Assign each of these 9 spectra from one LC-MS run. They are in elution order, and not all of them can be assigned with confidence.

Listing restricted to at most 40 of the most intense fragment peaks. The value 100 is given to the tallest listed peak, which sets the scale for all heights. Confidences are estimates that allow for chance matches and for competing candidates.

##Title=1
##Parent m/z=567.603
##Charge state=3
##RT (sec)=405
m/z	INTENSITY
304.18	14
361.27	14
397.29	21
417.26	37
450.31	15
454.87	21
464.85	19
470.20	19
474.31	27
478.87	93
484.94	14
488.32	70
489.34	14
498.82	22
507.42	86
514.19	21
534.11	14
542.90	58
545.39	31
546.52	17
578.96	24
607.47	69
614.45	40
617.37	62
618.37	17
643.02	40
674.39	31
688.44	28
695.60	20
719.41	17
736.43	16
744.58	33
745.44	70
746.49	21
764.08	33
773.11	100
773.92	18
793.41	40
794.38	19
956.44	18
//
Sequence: unidentified
Measured neutral mass: 1699.787 Da

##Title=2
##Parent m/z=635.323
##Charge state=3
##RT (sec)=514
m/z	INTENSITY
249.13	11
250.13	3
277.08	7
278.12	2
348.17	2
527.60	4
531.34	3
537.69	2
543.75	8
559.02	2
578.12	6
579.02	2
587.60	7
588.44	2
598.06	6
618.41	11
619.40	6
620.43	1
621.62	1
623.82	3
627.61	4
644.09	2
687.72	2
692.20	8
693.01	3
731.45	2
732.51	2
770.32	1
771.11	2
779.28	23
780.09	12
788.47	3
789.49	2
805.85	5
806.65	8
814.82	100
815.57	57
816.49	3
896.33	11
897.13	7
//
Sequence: no peptide assigned
Measured neutral mass: 1902.947 Da

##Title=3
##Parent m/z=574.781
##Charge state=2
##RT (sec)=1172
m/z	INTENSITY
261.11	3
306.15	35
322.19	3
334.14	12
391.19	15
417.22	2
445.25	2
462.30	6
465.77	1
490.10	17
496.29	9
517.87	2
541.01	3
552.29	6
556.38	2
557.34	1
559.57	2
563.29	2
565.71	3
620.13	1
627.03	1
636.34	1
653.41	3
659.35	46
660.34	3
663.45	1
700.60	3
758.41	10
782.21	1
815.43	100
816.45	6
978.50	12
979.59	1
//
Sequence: [+57.0215]-LYGVYC[+71.0371]FR
Match confidence: moderate
Measured neutral mass: 1147.547 Da
Matched peaks: 815.43 (y6) | 659.35 (y4) | 306.15 (a2) | 490.10 (y7^2) | 391.19 (b3) | 334.14 (b2) | 978.50 (y7) | 758.41 (y5) | 496.29 (y3) | 462.30 (a4) | 816.45 (y6+i) | 322.19 (y2) | 565.71 (p-H2O^2) | 660.34 (y4+i) | 653.41 (b5) | 979.59 (y7+i)

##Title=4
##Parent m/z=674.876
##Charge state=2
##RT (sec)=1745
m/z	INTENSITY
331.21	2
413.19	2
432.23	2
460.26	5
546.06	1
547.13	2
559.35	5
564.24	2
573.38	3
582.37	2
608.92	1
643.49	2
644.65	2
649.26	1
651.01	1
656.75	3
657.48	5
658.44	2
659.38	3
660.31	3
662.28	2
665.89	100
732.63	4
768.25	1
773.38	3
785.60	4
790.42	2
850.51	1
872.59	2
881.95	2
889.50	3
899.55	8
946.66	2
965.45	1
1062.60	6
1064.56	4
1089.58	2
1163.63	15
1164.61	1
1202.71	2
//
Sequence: [+57.0215]-TQLVLYENALK
Match confidence: very low
Other possibilities: KRAAEMMASLLK [very low]
More than one peptide fits the precursor and some of the fragments.
Measured neutral mass: 1347.737 Da
Matched peaks (best match): 665.89 (p-H2O^2) | 1062.60 (y9) | 1202.71 (b10) | 1089.58 (b9) | 331.21 (y3)

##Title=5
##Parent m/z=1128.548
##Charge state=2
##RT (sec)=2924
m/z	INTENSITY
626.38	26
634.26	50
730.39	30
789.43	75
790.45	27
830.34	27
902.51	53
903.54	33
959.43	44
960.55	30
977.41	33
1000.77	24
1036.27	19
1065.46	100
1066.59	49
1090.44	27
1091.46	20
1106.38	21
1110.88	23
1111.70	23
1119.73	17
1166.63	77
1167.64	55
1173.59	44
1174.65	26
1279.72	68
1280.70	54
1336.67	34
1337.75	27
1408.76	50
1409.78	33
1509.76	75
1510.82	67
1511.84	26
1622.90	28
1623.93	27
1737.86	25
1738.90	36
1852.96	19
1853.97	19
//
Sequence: [+57.0215]-AGAFDDLTELTYLYLDHNK
Match confidence: very low
Measured neutral mass: 2255.081 Da
Matched peaks: 1065.46 (y8) | 1166.63 (y9) | 789.43 (y6) | 1509.76 (y12) | 1279.72 (y10) | 1510.82 (y12+i) | 1167.64 (y9+i) | 1280.70 (y10+i) | 902.51 (y7) | 1408.76 (y11) | 634.26 (b6) | 1066.59 (y8+i) | 959.43 (b9-H2O) | 1173.59 (b11-H2O) | 1336.67 (b12-H2O) | 1409.78 (y11+i) | 903.54 (y7+i) | 977.41 (b9) | 960.55 (b9-H2O+i) | 1622.90 (y13) | 830.34 (b8-H2O) | 1337.75 (b12-H2O+i) | 1090.44 (b10) | 790.45 (y6+i) | 1623.93 (y13+i) | 626.38 (y5) | 1174.65 (b11-H2O+i) | 1737.86 (y14) | 1000.77 (y16^2) | 1091.46 (b10+i) | 1036.27 (y17^2) | 1852.96 (y15) | 1853.97 (y15+i) | 1119.73 (p-H2O^2)

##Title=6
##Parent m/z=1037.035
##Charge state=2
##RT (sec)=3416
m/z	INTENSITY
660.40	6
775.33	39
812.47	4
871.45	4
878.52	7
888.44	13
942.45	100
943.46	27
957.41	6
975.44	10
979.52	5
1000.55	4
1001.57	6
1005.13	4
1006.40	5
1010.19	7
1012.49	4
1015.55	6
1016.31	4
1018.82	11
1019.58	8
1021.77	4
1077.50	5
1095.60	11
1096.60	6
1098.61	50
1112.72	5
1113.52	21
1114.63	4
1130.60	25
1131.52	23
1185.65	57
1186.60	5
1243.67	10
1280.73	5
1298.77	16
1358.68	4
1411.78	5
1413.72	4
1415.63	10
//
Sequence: [+57.0215]-DM[+15.9949]IDNLLSPDLIDGVLTR
Match confidence: very low
Other possibilities: DM[+15.9949]ID[+57.0215]NLLSPDLIDGVLTR [very low]
These differ only in where the modification sits.
Measured neutral mass: 2072.055 Da
Matched peaks (best match): 1185.65 (y11) | 1098.61 (y10) | 775.33 (b6) | 1298.77 (y12) | 888.44 (b7) | 975.44 (b8) | 957.41 (b8-H2O) | 660.40 (y6) | 1001.57 (y9) | 1411.78 (y13) | 1186.60 (y11+i) | 1280.73 (y12-H2O) | 1413.72 (b12) | 871.45 (b7-NH3)

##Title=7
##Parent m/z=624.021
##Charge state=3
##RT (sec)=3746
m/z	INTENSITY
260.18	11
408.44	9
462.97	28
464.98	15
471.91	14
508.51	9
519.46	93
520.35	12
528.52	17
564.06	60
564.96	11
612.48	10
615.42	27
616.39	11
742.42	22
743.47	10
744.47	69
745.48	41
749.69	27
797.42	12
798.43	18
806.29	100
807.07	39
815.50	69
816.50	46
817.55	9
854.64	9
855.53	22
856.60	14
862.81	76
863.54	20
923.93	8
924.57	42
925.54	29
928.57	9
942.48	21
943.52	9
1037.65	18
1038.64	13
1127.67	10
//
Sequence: [+57.0215]-LSLLEELSLAENQLLK
Match confidence: low
Measured neutral mass: 1869.041 Da
Matched peaks: 806.29 (b14^2) | 519.46 (b9-H2O^2) | 862.81 (b15^2) | 744.47 (y6) | 815.50 (y7) | 564.06 (b10^2) | 816.50 (y7+i) | 924.57 (b8-H2O) | 745.48 (y6+i) | 925.54 (b8-H2O+i) | 462.97 (b8-H2O^2) | 749.69 (b13^2) | 615.42 (y5) | 855.53 (b7) | 742.42 (b6) | 942.48 (b8) | 798.43 (y7-NH3 or y14-NH3^2) | 1037.65 (b9-H2O) | 528.52 (b9^2) | 464.98 (y8^2) | 856.60 (b7+i) | 471.91 (b8^2) | 1038.64 (b9-H2O+i) | 260.18 (y2) | 616.39 (y5+i) | 743.47 (b6+i) | 928.57 (y8) | 943.52 (b8+i) | 408.44 (y7^2) | 508.51 (y9^2)

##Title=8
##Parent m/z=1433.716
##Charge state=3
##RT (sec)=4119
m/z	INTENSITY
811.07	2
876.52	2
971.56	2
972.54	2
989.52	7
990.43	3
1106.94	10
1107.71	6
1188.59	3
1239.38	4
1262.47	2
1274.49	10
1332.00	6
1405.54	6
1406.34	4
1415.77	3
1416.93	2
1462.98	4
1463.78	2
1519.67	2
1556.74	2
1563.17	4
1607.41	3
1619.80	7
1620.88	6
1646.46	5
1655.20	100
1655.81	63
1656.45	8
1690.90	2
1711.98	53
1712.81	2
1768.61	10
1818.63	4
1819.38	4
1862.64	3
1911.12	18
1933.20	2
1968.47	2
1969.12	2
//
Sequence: GQAGLQRALEILQEEDLIDEDDIPVRSFFPEN[+0.9840]WLWR
Match confidence: very low
Other possibilities: GQAGLQRALEILQEEDLIDEDDIPVRSFFPENWLWR via the M+1 peak [very low]
A deamidated peptide is hard to tell from a heavier isotope of the unmodified one.
Measured neutral mass: 4298.126 Da
Matched peaks (best match): 1274.49 (y20^2 or b23-H2O^2) | 989.52 (b18^2) | 876.52 (b16^2)

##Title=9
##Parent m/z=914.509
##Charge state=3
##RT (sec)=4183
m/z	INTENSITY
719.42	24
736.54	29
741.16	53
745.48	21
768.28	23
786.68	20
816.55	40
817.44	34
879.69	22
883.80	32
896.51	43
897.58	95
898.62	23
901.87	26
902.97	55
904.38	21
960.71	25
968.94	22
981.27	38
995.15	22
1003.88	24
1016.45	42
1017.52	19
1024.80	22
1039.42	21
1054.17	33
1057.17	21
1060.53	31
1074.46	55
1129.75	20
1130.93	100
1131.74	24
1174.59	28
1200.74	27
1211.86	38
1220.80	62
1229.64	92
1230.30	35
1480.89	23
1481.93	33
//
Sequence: [+57.0215]-LNPGALLPVLTDPALNDLYVISTFK
Match confidence: very low
Measured neutral mass: 2740.505 Da
Matched peaks: 1130.93 (b21^2) | 1229.64 (y23^2) | 1074.46 (b20^2) | 741.16 (y13^2) | 1060.53 (y19^2) | 736.54 (b7) | 1174.59 (b22^2) | 1003.88 (y18^2) | 719.42 (b7-NH3) | 1480.89 (y13) | 1024.80 (b19^2) | 1129.75 (b11-NH3)

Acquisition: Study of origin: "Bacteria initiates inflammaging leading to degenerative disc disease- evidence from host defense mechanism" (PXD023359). Taxon: Homo sapiens. The study asks whether bacteria trigger innate immune stimulation and inflammaging that lead to degenerative disc disease. It compares the proteomes of nucleus pulposus tissue from normal discs of brain-dead organ donors with herniated discs from microdiscectomy and degenerated discs from spinal fusion. Pulverised disc tissue was extracted with RIPA then 2% SDS buffer, precipitated, separated by SDS-PAGE and cut into gel bands, digested in-gel with trypsin, cleaned on C18, and analysed by LC-MS/MS on an LTQ Orbitrap Velos. Conditions of this sample: clinical group: degenerated disc. Protein digestion was performed with trypsin. Acquired on LTQ Orbitrap Velos with CID. Low-resolution MS/MS; allow 0.5 m/z on fragment masses.